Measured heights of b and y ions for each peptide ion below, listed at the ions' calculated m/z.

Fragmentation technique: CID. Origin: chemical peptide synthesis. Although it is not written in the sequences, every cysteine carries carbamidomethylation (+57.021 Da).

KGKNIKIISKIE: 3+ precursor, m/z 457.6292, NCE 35
148.060 : 1333 [y1+], 261.145 : 1777 [y2+],
295.181 : 444 [y5++], 314.219 : 444 [b3+],
335.224 : 5112 [b6++], 351.723 : 1555 [y6++],
389.239 : 667 [y3+], 391.766 : 3777 [b7++],
415.771 : 889 [y7++], 428.262 : 222 [b4+],
448.308 : 2444 [b8++], 476.271 : 4443 [y4+],
491.824 : 889 [b9++], 529.334 : 667 [y9++],
541.346 : 2666 [b5+], 555.872 : 3999 [b10++],
589.356 : 8667 [y5+], 593.382 : 1111 [y10++],
612.414 : 8887 [b11++], 621.893 : 10000 [y11++],
669.441 : 2000 [b6+], 702.440 : 7109 [y6+],
782.525 : 222 [b7+], 830.535 : 222 [y7+],
895.609 : 222 [b8+], 982.641 : 444 [b9+]

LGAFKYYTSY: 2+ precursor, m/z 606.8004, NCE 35
182.081 : 1300 [y1+], 242.150 : 1100 [b3+],
269.113 : 4500 [y2+], 340.692 : 200 [b6++],
370.161 : 1600 [y3+], 389.218 : 1600 [b4+],
422.224 : 200 [b7++], 472.747 : 600 [b8++],
486.229 : 200 [y7++], 516.263 : 2500 [b9++],
517.313 : 2100 [b5+], 521.748 : 1300 [y8++],
533.224 : 2200 [y4+], 550.258 : 700 [y9++],
680.377 : 1700 [b6+], 696.288 : 2000 [y5+],
824.383 : 3601 [y6+], 843.440 : 5200 [b7+],
944.488 : 10000 [b8+], 971.451 : 3301 [y7+],
1031.520 : 8198 [b9+], 1042.488 : 2400 [y8+],
1099.510 : 1801 [y9+]

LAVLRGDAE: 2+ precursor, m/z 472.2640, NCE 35
148.060 : 1100 [y1+], 185.128 : 3999 [b2+],
219.098 : 1200 [y2+], 284.197 : 1801 [b3+],
363.219 : 100 [b7++], 380.203 : 4299 [y7++],
391.146 : 900 [y4+], 397.281 : 500 [b4+],
398.737 : 600 [b8++], 415.722 : 300 [y8++],
547.247 : 2300 [y5+], 553.382 : 2100 [b5+],
610.404 : 200 [b6+], 660.331 : 5298 [y6+],
725.430 : 1899 [b7+], 759.400 : 10000 [y7+],
796.468 : 3899 [b8+], 830.437 : 1400 [y8+]

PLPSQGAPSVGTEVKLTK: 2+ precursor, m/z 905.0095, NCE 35
361.245 : 100 [y3+], 489.340 : 200 [y4+],
523.287 : 100 [b5+], 588.408 : 300 [y5+],
651.346 : 500 [b7+], 707.899 : 200 [y14++],
717.451 : 200 [y6+], 724.891 : 100 [b15++],
751.415 : 200 [y15++], 781.433 : 300 [b16++],
799.941 : 10000 [y16++], 818.498 : 100 [y7+],
831.957 : 200 [b17++], 856.483 : 500 [y17++],
875.520 : 800 [y8+], 934.499 : 200 [b10+],
974.588 : 100 [y9+], 1061.620 : 100 [y10+],
1158.673 : 3899 [y11+], 1221.611 : 200 [b13+],
1229.710 : 300 [y12+], 1286.731 : 1100 [y13+],
1320.679 : 200 [b14+], 1414.790 : 100 [y14+],
1448.774 : 200 [b15+], 1501.822 : 100 [y15+],
1598.875 : 300 [y16+]

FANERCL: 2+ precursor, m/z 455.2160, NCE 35
219.113 : 3501 [b2+], 292.133 : 500 [y2+],
333.156 : 600 [b3+], 346.163 : 1100 [y5++],
381.682 : 500 [y6++], 389.669 : 1200 [b6++],
448.234 : 1400 [y3+], 462.198 : 200 [b4+],
577.276 : 1600 [y4+], 618.299 : 600 [b5+],
691.319 : 10000 [y5+], 762.356 : 1400 [y6+],
778.330 : 500 [b6+]

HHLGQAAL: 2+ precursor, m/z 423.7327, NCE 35
132.102 : 300 [y1+], 203.139 : 900 [y2+],
274.176 : 200 [y3+], 275.125 : 300 [b2+],
287.148 : 400 [b5++], 322.667 : 4600 [b6++],
358.185 : 10000 [b7++], 388.209 : 200 [b3+],
402.235 : 300 [y4+], 445.231 : 100 [b4+],
459.256 : 100 [y5+], 572.340 : 200 [y6+],
573.289 : 700 [b5+], 644.326 : 1801 [b6+],
715.363 : 1200 [b7+]

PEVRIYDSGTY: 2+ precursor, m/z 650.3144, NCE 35
227.103 : 1011 [b2+], 283.129 : 1686 [y2+],
326.171 : 450 [b3+], 340.150 : 450 [y3+],
379.713 : 112 [b6++], 427.182 : 674 [y4+],
437.227 : 1686 [b7++], 480.743 : 1124 [b8++],
482.272 : 1798 [b4+], 487.733 : 112 [y8++],
509.254 : 1798 [b9++], 537.267 : 3035 [y9++],
542.209 : 2247 [y5+], 559.777 : 10000 [b10++],
595.356 : 2135 [b5+], 705.273 : 899 [y6+],
758.420 : 4944 [b6+], 818.357 : 450 [y7+],
873.446 : 7192 [b7+], 960.479 : 2698 [b8+],
974.458 : 674 [y8+], 1017.500 : 4158 [b9+],
1073.526 : 1461 [y9+], 1118.548 : 3259 [b10+],
1202.569 : 225 [y10+]

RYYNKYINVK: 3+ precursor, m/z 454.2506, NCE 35
147.113 : 800 [y1+], 180.616 : 400 [y3++],
242.121 : 200 [b3++], 246.181 : 500 [y2+],
318.689 : 1801 [y5++], 320.172 : 800 [b2+],
360.224 : 1600 [y3+], 363.190 : 500 [b5++],
382.737 : 400 [y6++], 439.758 : 900 [y7++],
444.722 : 10000 [b6++], 473.308 : 4399 [y4+],
483.235 : 400 [b3+], 501.264 : 800 [b7++],
521.290 : 500 [y8++], 558.285 : 300 [b8++],
597.278 : 1700 [b4+], 602.822 : 200 [y9++],
607.819 : 1700 [b9++], 636.372 : 4299 [y5+],
725.373 : 2000 [b5+], 1001.520 : 100 [b7+]

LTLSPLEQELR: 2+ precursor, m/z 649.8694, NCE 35
215.139 : 300 [b2+], 288.203 : 300 [y2+],
415.255 : 1700 [b4+], 417.246 : 100 [y3+],
442.745 : 1100 [y7++], 486.261 : 200 [y8++],
542.803 : 2500 [y9++], 545.304 : 600 [y4+],
593.327 : 300 [y10++], 625.392 : 400 [b6+],
674.347 : 500 [y5+], 754.435 : 500 [b7+],
884.484 : 10000 [y7+], 971.516 : 1000 [y8+],
1011.536 : 200 [b9+], 1084.600 : 500 [y9+]

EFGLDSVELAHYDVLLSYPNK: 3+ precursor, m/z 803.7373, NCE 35
358.208 : 700 [y3+], 417.740 : 200 [y7++],
521.272 : 1700 [y4+], 608.304 : 3101 [y5+],
674.848 : 1100 [y11++], 710.367 : 600 [y12++],
721.388 : 2600 [y6+], 738.836 : 200 [b13++],
766.909 : 1300 [y13++], 788.370 : 400 [b14++],
831.430 : 2700 [y14++], 834.472 : 1400 [y7+],
844.912 : 600 [b15++], 880.965 : 1100 [y15++],
901.454 : 500 [b16++], 924.481 : 4399 [y16++],
933.540 : 300 [y8+], 944.970 : 800 [b17++],
981.994 : 10000 [y17++], 1026.502 : 200 [b18++],
1038.536 : 500 [y18++], 1048.567 : 200 [y9+],
1067.047 : 4500 [y19++], 1132.050 : 100 [b20++],
1211.631 : 100 [y10+]

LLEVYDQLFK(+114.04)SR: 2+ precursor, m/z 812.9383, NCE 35
262.151 : 2100 [y2+], 356.218 : 2300 [b3+],
446.754 : 100 [y6++], 455.286 : 1600 [b4+],
504.289 : 7002 [y3+], 585.799 : 900 [y8++],
618.350 : 800 [b5+], 635.333 : 1500 [y9++],
651.357 : 9902 [y4+], 682.366 : 300 [b10++],
699.854 : 3899 [y10++], 733.377 : 1700 [b6+],
756.396 : 3701 [y11++], 764.441 : 3999 [y5+],
861.435 : 1200 [b7+], 892.500 : 4900 [y6+],
974.519 : 2600 [b8+], 1007.527 : 7500 [y7+],
1121.588 : 1899 [b9+], 1170.590 : 10000 [y8+],
1269.659 : 3101 [y9+], 1363.726 : 2300 [b10+],
1398.701 : 1000 [y10+], 1450.758 : 700 [b11+]

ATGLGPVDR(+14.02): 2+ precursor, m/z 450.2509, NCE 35
173.092 : 900 [b2+], 189.135 : 200 [y1+],
230.114 : 600 [b3+], 250.645 : 100 [y4++],
279.156 : 300 [y5++], 304.162 : 300 [y2+],
335.698 : 400 [y6++], 343.198 : 3799 [b4+],
364.208 : 3301 [y7++], 400.219 : 2600 [b5+],
414.732 : 1000 [y8++], 500.283 : 5098 [y4+],
557.304 : 10000 [y5+], 596.340 : 100 [b7+],
670.388 : 700 [y6+], 711.367 : 200 [b8+],
727.410 : 3701 [y7+]